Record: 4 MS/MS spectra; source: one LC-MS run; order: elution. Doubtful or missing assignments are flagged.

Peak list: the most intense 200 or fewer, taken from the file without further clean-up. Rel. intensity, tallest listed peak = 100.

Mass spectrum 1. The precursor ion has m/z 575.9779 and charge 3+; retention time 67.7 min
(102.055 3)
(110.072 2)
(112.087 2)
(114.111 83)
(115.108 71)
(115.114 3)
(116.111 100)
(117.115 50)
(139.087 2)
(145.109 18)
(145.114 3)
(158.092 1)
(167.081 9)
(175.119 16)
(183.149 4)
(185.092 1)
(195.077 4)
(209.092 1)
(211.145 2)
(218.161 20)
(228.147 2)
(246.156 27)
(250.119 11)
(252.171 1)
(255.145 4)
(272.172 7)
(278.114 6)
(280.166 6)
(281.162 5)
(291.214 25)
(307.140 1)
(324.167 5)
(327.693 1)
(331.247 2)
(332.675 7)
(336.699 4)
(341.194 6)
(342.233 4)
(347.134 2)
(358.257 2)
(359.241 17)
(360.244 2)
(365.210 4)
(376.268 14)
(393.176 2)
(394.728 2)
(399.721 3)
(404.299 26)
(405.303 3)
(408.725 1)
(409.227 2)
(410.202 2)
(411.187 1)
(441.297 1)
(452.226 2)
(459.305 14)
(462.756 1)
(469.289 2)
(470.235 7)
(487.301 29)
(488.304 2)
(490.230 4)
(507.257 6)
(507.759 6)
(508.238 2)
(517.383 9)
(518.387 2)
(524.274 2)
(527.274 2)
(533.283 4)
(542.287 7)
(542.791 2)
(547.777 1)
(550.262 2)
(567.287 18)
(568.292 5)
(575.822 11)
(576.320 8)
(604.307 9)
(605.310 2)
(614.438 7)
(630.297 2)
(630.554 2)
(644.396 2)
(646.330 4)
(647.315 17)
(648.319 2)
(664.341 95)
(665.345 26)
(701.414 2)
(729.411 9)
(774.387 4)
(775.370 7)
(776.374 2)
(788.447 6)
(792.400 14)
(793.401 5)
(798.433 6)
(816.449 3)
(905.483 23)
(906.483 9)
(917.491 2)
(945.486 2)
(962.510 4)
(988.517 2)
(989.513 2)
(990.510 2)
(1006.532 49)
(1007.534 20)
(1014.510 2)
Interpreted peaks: y1 +K[iTRAQ4plex] 291.214, y2 +L 404.299, y3 +L 517.383, y4 +P 614.438, b6(2+) 336.699, b7 +G 729.411, b7(2+) 365.210, b8 +S 816.449, b8(2+) 408.725, b9 +E 945.486, y5-H3PO4(2+) 342.233, b6-H2O(2+) 327.693, b8-H2O 798.433, b8-H2O(2+) 399.721, b10-H3PO4 1014.510, a7 701.414, a8 788.447, a9 917.491, imm. E 102.055, imm. R-NH3 112.087, intact tag 145.109, reporter ion 114.111, reporter ion 115.108, reporter ion 115.114, reporter ion 116.111, reporter ion 117.115, y2 13C 405.303, y3 13C 518.387
Best candidate: [iTRAQ4plex]-RVAGGSGSES[Phospho]PLLK[iTRAQ4plex] (prob. 99%)
Theoretical neutral mass: 1724.9066 Da
Explained intensity: 41%
Bond coverage: 8 of 13

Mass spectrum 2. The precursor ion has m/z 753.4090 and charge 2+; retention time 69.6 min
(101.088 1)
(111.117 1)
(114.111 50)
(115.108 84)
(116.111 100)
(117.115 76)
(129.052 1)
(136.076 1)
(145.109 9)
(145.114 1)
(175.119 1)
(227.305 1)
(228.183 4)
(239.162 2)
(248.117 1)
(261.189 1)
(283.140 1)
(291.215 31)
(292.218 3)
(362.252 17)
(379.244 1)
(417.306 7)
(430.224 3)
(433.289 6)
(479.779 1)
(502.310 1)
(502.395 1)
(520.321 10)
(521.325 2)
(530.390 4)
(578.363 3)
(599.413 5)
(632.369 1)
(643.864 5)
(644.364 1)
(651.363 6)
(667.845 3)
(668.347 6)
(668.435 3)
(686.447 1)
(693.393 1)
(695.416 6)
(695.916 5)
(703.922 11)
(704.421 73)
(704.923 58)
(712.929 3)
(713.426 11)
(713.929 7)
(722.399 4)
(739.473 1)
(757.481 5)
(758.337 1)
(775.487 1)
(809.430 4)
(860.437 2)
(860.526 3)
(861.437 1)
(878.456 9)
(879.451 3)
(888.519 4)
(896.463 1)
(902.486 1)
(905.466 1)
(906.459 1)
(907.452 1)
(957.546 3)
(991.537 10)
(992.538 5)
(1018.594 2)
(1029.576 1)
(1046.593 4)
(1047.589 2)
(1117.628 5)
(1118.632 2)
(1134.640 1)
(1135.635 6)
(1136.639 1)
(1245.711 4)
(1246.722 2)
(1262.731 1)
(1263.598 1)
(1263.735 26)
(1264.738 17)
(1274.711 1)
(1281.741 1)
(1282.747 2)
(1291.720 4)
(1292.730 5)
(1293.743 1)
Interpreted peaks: y1 +K[iTRAQ4plex] 291.215, y2 +A 362.252, y3 +A 433.289, y4 +S 520.321, y5 +M 651.363, y6 +A 722.399, y7 +S 809.430, b1 +[iTRAQ4plex]-K[iTRAQ4plex] 417.306, b2 +L 530.390, y4-H2O 502.310, y8-H3PO4 878.456, y9-H3PO4 991.537, b3-H3PO4 599.413, b4-H3PO4 686.447, b5-H3PO4 757.481, b5-H3PO4(2+) 379.244, b6-H3PO4 888.519, b8-H3PO4 1046.593, b9-H3PO4 1117.628, a2 502.395, precursor-H3PO4(2+) 704.421, intact tag 145.109, reporter ion 114.111, reporter ion 115.108, reporter ion 116.111, reporter ion 117.115, y1 13C 292.218, y4 13C 521.325, precursor-H3PO4(2+) 13C 704.923, y8-H3PO4 13C 879.451, y9-H3PO4 13C 992.538, b8-H3PO4 13C 1047.589, b9-H3PO4 13C 1118.632
Best candidate: [iTRAQ4plex]-K[iTRAQ4plex]LS[Phospho]SAMSAAK[iTRAQ4plex] (prob. 98%)
Theoretical neutral mass: 1504.8050 Da
Explained intensity: 77%
Bond coverage: 9 of 9

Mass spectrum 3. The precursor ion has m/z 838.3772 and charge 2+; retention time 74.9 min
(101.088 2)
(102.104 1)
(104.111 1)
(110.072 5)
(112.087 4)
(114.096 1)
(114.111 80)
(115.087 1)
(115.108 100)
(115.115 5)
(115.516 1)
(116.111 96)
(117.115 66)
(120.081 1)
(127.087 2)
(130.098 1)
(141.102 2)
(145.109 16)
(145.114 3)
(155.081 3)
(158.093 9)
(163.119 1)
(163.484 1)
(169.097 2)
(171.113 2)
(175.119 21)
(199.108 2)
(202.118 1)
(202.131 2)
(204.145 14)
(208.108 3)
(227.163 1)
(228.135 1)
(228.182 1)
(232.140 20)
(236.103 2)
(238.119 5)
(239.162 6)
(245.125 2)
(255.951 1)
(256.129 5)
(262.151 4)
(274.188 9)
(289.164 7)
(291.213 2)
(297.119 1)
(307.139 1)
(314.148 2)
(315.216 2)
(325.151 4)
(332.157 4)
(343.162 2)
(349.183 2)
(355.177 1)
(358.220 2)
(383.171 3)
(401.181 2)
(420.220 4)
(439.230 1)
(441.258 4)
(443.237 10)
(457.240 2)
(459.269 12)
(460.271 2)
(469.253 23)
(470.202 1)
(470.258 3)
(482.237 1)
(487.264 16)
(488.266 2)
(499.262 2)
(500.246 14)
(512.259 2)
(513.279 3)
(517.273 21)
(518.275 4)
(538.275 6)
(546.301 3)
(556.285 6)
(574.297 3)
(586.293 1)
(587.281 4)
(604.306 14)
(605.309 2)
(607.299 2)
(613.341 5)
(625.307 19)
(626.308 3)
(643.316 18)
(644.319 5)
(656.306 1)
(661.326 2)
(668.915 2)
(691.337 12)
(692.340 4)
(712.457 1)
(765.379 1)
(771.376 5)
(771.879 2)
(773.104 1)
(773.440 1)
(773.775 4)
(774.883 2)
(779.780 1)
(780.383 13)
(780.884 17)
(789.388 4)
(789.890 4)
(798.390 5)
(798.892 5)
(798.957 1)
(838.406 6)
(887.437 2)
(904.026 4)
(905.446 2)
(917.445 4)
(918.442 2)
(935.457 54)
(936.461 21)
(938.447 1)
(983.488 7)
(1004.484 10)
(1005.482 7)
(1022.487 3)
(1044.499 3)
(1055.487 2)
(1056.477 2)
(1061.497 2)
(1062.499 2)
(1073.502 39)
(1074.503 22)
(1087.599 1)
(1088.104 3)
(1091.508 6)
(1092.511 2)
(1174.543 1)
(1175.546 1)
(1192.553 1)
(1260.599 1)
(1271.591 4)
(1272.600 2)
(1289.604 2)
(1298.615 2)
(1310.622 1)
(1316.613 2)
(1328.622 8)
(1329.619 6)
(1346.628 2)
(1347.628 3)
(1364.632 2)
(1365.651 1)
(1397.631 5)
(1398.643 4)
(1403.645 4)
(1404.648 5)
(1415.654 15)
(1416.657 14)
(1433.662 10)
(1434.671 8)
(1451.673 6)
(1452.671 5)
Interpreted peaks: y1 +R 175.119, y2 +S 262.151, y3 +S 349.183, y4 +A 420.220, y5 +P 517.273, y6 +S 604.306, y7 +S 691.337, y9 +PF 935.457, b1 +[iTRAQ4plex]-S 232.140, b2 +G 289.164, b4 +PT 487.264, b5 +S 574.297, y1-NH3 158.093, y2-NH3 245.125, y3-NH3 332.157, y5-H2O 499.262, y5-NH3 500.246, y6-H2O 586.293, y6-NH3 587.281, y9-H2O 917.445, y10-H3PO4 1004.484, y11-H3PO4 1091.508, y12-H3PO4 1192.553, y13-H3PO4 1289.604, y14-H3PO4 1346.628, b4-H2O 469.253, b5-H2O 556.285, b6-H3PO4 643.316, b8-H3PO4 887.437, b10-H3PO4 1061.497, b13-H3PO4 1316.613, b14-H3PO4 1403.645, a1 204.145, a3 358.220, a4 459.269, a5 546.301, precursor-H3PO4(2+) 789.388, internal GP-CO 127.087, internal PA-CO 141.102, internal GP 155.081, internal PA 169.097, internal PT-CO 171.113, internal PT 199.108, internal GPT-H2O 238.119, internal GPT 256.129, internal GPTS 343.162, imm. R-NH3 112.087, imm. F 120.081, intact tag 145.109, reporter ion 114.111, reporter ion 115.108, reporter ion 115.115, reporter ion 116.111, reporter ion 117.115, a4 13C 460.271, b4-H2O 13C 470.258, b4 13C 488.266, y5 13C 518.275, y6 13C 605.309, b6-H3PO4 13C 644.319, y7 13C 692.340, precursor-H3PO4(2+) 13C 789.890, y9-H2O 13C 918.442, y9 13C 936.461, y10-H3PO4 13C 1005.482, b10-H3PO4 13C 1062.499, y11-H3PO4 13C 1092.511, b14-H3PO4 13C 1404.648
Best candidate: [iTRAQ4plex]-SGPTSS[Phospho]PFSSPASSR (prob. 95%)
Theoretical neutral mass: 1674.7372 Da
Explained intensity: 67%
Bond coverage: 12 of 14

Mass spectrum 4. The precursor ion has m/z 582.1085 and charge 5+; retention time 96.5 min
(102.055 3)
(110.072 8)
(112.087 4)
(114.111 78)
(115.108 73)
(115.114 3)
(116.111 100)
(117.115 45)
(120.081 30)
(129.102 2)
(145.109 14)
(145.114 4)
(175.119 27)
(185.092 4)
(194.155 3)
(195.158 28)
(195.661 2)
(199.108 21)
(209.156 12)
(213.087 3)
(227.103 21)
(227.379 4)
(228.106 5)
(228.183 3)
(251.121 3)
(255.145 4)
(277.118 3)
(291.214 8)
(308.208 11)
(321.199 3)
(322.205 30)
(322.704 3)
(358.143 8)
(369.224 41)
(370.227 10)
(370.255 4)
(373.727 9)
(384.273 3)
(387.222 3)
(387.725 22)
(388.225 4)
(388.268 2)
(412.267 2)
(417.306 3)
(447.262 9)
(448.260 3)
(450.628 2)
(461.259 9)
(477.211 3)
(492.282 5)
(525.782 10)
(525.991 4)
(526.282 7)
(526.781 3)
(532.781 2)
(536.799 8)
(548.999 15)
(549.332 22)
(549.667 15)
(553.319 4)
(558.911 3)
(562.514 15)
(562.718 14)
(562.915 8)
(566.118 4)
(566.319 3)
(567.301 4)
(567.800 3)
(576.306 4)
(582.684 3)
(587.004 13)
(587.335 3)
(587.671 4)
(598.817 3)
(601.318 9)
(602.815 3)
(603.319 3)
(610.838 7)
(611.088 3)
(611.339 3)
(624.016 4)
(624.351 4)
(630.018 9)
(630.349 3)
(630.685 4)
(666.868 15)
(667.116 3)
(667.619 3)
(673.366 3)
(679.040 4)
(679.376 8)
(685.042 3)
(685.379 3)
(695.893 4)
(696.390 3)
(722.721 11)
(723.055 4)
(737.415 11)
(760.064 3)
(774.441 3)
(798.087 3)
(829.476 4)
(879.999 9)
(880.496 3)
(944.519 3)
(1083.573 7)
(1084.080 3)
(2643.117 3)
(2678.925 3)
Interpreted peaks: y1 +R 175.119, y3 +PP 369.224, b1 +[iTRAQ4plex]-K[iTRAQ4plex] 417.306, b1(2+) 209.156, b3(2+) +PE 322.205, b4 +M 774.441, b4(2+) 387.725, b5(2+) +F 461.259, b6(2+) +E 525.782, b7(2+) +T 576.306, y2-NH3 255.145, y9-H3PO4(2+) 536.799, y10-H3PO4(2+) 601.318, y11-H3PO4(2+) 737.415, y13-H3PO4(2+) 829.476, y14-H3PO4(2+) 879.999, y15-H3PO4(2+) 944.519, y17-H3PO4(2+) 1083.573, b7-H2O(2+) 567.301, b8-H2O(2+) 602.815, precursor-H3PO4(5+) 562.514, internal PE-CO 199.108, internal PE 227.103, internal FE 277.118, internal PEM 358.143, imm. E 102.055, imm. R-NH3 112.087, imm. F 120.081, intact tag 145.109, reporter ion 114.111, reporter ion 115.108, reporter ion 115.114, reporter ion 116.111, reporter ion 117.115, internal PE 13C 228.106, b3(2+) 13C 322.704, y3 13C 370.227, b4(2+) 13C 388.225, b6(2+) 13C 526.282, b6(2+) 13C2 526.781, precursor-H3PO4(5+) 13C 562.718, precursor-H3PO4(5+) 13C2 562.915, b7-H2O(2+) 13C 567.800, b8-H2O(2+) 13C 603.319, y14-H3PO4(2+) 13C 880.496, y17-H3PO4(2+) 13C 1084.080
Best candidate: [iTRAQ4plex]-K[iTRAQ4plex]PEMFETAIK[iTRAQ4plex]ESTSSK[iTRAQ4plex]S[Phospho]PPR (prob. 40%); else [iTRAQ4plex]-K[iTRAQ4plex]PEMFETAIK[iTRAQ4plex]ES[Phospho]TSSK[iTRAQ4plex]SPPR (prob. 20%); else [iTRAQ4plex]-K[iTRAQ4plex]PEMFETAIK[iTRAQ4plex]EST[Phospho]SSK[iTRAQ4plex]SPPR (prob. 15%); else [iTRAQ4plex]-K[iTRAQ4plex]PEMFETAIK[iTRAQ4plex]ESTS[Phospho]SK[iTRAQ4plex]SPPR (prob. 15%)

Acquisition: The biological source of the sample is Mus musculus. Experimental condition: material: primary astrocytes; extract: singly phosphorylated peptides; fraction: 2. Protease: trypsin. Source instrument: Q Exactive.